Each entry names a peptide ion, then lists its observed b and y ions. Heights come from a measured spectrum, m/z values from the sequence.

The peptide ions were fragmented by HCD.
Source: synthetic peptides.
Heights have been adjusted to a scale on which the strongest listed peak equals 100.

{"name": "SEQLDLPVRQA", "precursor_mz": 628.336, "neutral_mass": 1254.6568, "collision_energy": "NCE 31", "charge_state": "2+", "peak_mz": [217.082,218.114,285.672,345.140,374.215,458.225,473.283,570.336,573.251,683.420,686.336,798.447,911.531,1038.558,1039.589], "I": [20,1,3,33,11,5,4,100,8,48,3,64,38,3,14], "label": ["b_2","y_2","y_5 2+","b_3","y_3","b_4","y_4","y_5","b_5","y_6","b_6","y_7","y_8","b_9","y_9"]}

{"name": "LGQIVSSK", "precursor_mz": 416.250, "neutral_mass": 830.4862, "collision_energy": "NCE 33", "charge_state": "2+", "peak_mz": [147.113,171.113,210.626,234.145,299.171,321.177,331.198,412.255,420.245,533.329,661.388,718.409], "I": [31,24,1,36,60,100,2,2,67,43,16,92], "label": ["y_1","b_2","y_4 2+","y_2","b_3","y_3","y_6 2+","b_4","y_4","y_5","y_6","y_7"]}

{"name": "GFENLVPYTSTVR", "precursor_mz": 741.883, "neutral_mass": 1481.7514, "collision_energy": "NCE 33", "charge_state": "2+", "peak_mz": [175.119,205.097,334.140,412.219,448.183,462.267,561.267,563.315,660.335,726.378,823.431,922.499,1035.583,1149.626], "I": [3,6,2,2,3,2,8,2,3,2,100,24,4,4], "label": ["y_1","b_2","b_3","y_7 2+","b_4","y_4","b_5","y_5","b_6","y_6","y_7","y_8","y_9","y_10"]}

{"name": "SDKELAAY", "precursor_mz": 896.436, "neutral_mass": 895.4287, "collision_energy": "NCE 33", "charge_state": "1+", "peak_mz": [182.081,253.118,331.161,460.204,573.288,644.325,715.362], "I": [4,8,28,100,52,48,30], "label": ["y_1","y_2","b_3","b_4","b_5","b_6","b_7"]}

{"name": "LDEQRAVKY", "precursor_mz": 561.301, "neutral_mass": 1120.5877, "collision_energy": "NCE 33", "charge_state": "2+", "peak_mz": [182.081,229.118,310.176,321.664,357.182,358.161,382.724,409.245,447.246,470.764,504.759,636.383,642.321,713.358,764.441,812.426,893.484,940.521,1008.511], "I": [24,20,39,2,5,3,4,1,16,6,13,4,10,27,12,100,20,16,28], "label": ["y_1","b_2","y_2","b_5 2+","b_6 2+","b_3","y_6 2+","y_3","y_7 2+","b_8 2+","y_8 2+","y_5","b_5","b_6","y_6","b_7","y_7","b_8","y_8"]}

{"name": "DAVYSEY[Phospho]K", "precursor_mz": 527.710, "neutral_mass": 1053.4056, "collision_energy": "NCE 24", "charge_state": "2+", "peak_mz": [147.113,187.071,286.140,385.144,390.142,434.678,449.203,519.185,606.217,769.280,868.349], "I": [1,35,29,4,5,13,3,7,39,100,20], "label": ["y_1","b_2","b_3","y_5 2+","y_2","y_6 2+","b_4","y_3","y_4","y_5","y_6"]}

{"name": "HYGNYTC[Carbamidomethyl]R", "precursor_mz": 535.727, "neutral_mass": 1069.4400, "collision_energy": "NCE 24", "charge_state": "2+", "peak_mz": [175.119,301.130,335.150,358.151,436.197,467.198,472.194,599.261,635.257,713.304,736.305,770.325,896.336,933.388], "I": [4,68,1,3,3,6,2,4,2,6,2,100,2,70], "label": ["y_1","b_2","y_2","b_3","y_3","y_7 2+","b_4","y_4","b_5","y_5","b_6","y_6","b_7","y_7"]}

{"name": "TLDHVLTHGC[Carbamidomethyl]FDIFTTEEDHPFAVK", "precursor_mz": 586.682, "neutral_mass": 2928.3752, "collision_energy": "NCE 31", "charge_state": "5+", "peak_mz": [147.113,215.139,246.181,281.173,317.218,330.166,349.703,407.216,459.246,464.287,466.215,467.225,471.738,487.756,536.259,561.340,566.293,567.772,586.783,620.298,637.307,641.306,679.377,698.819,710.841,755.361,780.425,813.425,828.896,917.484,942.468,974.505,1071.510,1172.558], "I": [18,6,4,8,5,2,1,2,1,4,2,5,3,1,9,20,7,11,35,1,22,5,4,100,5,11,3,5,2,2,8,2,6,2], "label": ["y_1","b_2","y_2","y_5 2+","y_3","b_3","y_6 2+","y_7 2+","b_8 2+","y_4","b_12 3+","b_4","y_8 2+","b_9 2+","y_9 2+","y_5","b_5","b_10 2+","y_10 2+","b_16 3+","y_11 2+","b_11 2+","b_6","b_12 2+","y_12 2+","b_13 2+","b_7","y_7","b_14 2+","b_8","y_8","b_9","y_9","y_10"]}

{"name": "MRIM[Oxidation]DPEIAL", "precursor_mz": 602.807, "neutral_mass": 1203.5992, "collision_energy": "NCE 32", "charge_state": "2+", "peak_mz": [132.102,203.139,288.149,332.151,380.678,445.199,501.741,548.268,663.295,760.348,889.391,1002.475,1073.512], "I": [18,25,1,3,5,7,3,5,35,5,100,21,8], "label": ["y_1","y_2","b_2","b_5 2+","b_6 2+","b_7 2+","b_8 2+","b_4","b_5","b_6","b_7","b_8","b_9"]}

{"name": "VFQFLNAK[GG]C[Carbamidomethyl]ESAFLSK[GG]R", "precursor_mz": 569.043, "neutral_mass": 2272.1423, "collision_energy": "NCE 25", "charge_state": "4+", "peak_mz": [175.119,247.144,252.648,309.190,375.203,382.724,417.257,418.243,461.759,485.245,504.289,508.924,522.271,526.280,546.939,584.633,606.296,617.373,633.656,635.355,676.327,719.843,725.365,727.364,749.398,755.361,762.883,764.441,819.904,828.896,835.478,876.446,922.510,949.981,1051.553,1211.584], "I": [7,33,6,17,23,20,11,6,3,2,100,2,12,2,3,6,21,70,11,11,27,2,21,14,6,9,16,39,27,4,11,16,11,18,4,3], "label": ["y_1","b_2","y_3 2+","y_4 2+","b_3","y_5 2+","y_2","y_6 2+","y_7 2+","y_10 3+","y_3","y_11 3+","b_4","y_8 2+","y_12 3+","y_13 3+","y_9 2+","y_4","y_14 3+","b_5","b_10 2+","b_11 2+","y_16 3+","y_10 2+","b_6","b_12 2+","y_11 2+","y_5","y_12 2+","b_13 2+","y_6","y_13 2+","y_7","y_14 2+","y_8","y_9"]}

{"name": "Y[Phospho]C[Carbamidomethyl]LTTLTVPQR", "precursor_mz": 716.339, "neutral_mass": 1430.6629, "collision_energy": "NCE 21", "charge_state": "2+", "peak_mz": [175.119,400.230,404.068,499.299,517.152,594.824,600.346,618.199,713.430,719.247,814.478,832.331,915.526,933.379,1028.610,1032.447], "I": [2,100,16,15,9,1,27,11,15,3,19,8,22,4,12,14], "label": ["y_1","y_3","b_2","y_4","b_3","y_10 2+","y_5","b_4","y_6","b_5","y_7","b_6","y_8","b_7","y_9","b_8"]}

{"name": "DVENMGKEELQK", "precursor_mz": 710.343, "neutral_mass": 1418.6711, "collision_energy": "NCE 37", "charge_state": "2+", "peak_mz": [147.113,215.103,275.171,344.145,388.255,458.188,481.752,517.298,538.774,589.229,603.295,646.341,652.829,774.436,831.457,903.388,962.498,1032.430,1076.541,1145.514,1205.583], "I": [36,100,17,31,22,22,8,22,6,11,8,31,3,14,64,8,28,14,22,3,17], "label": ["y_1","b_2","y_2","b_3","y_3","b_4","y_8 2+","y_4","y_9 2+","b_5","y_10 2+","y_5","y_11 2+","y_6","y_7","b_8","y_8","b_9","y_9","b_10","y_10"]}